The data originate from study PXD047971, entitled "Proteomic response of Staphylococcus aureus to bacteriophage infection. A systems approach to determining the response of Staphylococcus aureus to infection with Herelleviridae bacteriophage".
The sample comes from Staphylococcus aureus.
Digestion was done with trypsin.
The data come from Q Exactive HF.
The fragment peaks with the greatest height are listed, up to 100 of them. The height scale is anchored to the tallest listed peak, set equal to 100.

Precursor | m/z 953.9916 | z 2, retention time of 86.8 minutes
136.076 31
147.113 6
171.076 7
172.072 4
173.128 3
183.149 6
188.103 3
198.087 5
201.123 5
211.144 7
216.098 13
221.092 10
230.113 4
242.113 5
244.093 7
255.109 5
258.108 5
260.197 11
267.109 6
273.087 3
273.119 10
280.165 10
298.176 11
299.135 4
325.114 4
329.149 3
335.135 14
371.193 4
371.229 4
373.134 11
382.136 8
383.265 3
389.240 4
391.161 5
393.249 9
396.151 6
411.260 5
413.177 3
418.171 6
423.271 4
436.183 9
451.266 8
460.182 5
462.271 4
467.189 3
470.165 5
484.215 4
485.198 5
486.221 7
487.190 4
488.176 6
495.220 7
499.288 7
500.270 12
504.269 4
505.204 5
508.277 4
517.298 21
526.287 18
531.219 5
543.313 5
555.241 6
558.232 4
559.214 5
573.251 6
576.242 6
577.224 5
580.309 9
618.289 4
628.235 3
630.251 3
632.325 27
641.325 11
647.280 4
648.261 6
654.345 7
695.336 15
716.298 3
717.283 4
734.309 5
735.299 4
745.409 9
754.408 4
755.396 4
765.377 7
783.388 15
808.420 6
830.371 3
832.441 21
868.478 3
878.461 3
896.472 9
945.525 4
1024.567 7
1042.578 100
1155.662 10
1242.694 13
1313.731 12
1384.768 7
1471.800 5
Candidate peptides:
1. YGNTSAASIPLSIDQELK: 99%
Modified residues: none
Monoisotopic mass: 1905.9684 Da
Precursor mass error: +0.1 ppm
Intensity explained: 67%
Cleavages seen: 16 of 17
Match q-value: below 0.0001
Source protein: Beta-ketoacyl-[acyl-carrier-protein] synthase III (fabH, P68795)
Taxon: Staphylococcus aureus
Neutral mass: 1905.969 Da
Ion assignments:
y1: 147.113
y2: 260.197
y3: 389.240
y4: 517.298
y5: 632.325
y6: 745.409
y7: 832.441
y8: 945.525
y9: 1042.578
y10: 1155.662
y11: 1242.694
y12: 1313.731
y13: 1384.768
y14: 1471.800
b2: 221.092
b3: 335.135
b4: 436.183
y3-H2O: 371.229
y4-H2O: 499.288
y4-NH3: 500.270
y9-H2O: 1024.567
b4-H2O: 418.171
b5-H2O: 505.204
b6-H2O: 576.242
b6-NH3: 577.224
b7-H2O: 647.280
b7-NH3: 648.261
b8-H2O: 734.309
b8-NH3: 735.299
GN internal: 172.072
SI-CO internal: 173.128
IP-CO internal: 183.149
NT-CO internal: 188.103
NT-H2O internal: 198.087
SI internal: 201.123
IP internal: 211.144
NT internal: 216.098
SAA internal: 230.113
DQ internal: 244.093
GNT-H2O internal: 255.109
QE internal: 258.108
GNT internal: 273.119
SIP-H2O internal: 280.165
SIP internal: 298.176
QEL internal: 371.193
DQE internal: 373.134
SIPL internal: 411.260
IDQE internal: 486.221
PLSID internal: 526.287
PLSIDQ internal: 654.345
immonium Y: 136.076